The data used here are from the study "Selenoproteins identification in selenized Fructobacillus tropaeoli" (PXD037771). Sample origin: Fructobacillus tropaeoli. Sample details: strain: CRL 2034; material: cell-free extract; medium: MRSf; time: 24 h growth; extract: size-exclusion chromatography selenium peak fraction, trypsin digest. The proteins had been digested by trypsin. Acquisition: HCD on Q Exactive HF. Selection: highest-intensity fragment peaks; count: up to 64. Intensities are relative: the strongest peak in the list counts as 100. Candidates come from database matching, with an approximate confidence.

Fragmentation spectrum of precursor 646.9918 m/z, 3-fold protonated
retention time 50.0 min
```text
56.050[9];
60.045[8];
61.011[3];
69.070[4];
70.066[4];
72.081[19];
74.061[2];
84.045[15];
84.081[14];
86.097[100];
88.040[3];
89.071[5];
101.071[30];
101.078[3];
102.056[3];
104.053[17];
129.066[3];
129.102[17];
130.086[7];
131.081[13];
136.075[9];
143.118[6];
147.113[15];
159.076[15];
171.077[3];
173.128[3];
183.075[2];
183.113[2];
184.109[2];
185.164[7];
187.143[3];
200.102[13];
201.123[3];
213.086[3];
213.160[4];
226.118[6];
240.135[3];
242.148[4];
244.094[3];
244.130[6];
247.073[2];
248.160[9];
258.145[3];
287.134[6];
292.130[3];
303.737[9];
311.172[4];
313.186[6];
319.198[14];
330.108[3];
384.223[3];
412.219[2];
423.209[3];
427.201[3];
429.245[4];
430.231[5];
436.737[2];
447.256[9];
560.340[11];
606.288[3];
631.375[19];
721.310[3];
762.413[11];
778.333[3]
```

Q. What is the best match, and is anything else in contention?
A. DKYQADGISAQMALQATK - 0.99

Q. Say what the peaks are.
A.
* 60.045 = imm. S
* 74.061 = y1^2
* 84.045 = imm. Q-17
* 84.081 = imm. K-17
* 86.097 = imm. L/I
* 88.040 = a1
* 101.071 = imm. Q
* 104.053 = imm. M
* 129.102 = y1-18
* 130.086 = y1-17
* 131.081 = SA-28 internal
* 136.075 = imm. Y
* 147.113 = y1
* 159.076 = SA internal
* 173.128 = IS-28 internal
* 183.113 = IS-18 internal
* 200.102 = QA internal
* 201.123 = IS internal
* 226.118 = b2-18
* 240.135 = GIS-18 internal
* 242.148 = LQ internal
* 244.094 = ADG internal
* 244.130 = b2
* 248.160 = y2
* 258.145 = GIS internal
* 287.134 = SAQ internal
* 292.130 = YQ internal
* 313.186 = ALQ internal
* 319.198 = y3
* 384.223 = ALQA internal
* 429.245 = y4-18
* 430.231 = y4-17
* 436.737 = y8-18^2
* 447.256 = y4
* 560.340 = y5
* 606.288 = b5
* 631.375 = y6
* 721.310 = b6
* 762.413 = y7
* 778.333 = b7

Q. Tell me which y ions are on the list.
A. y1, y2, y3, y4, y5, y6 and y7.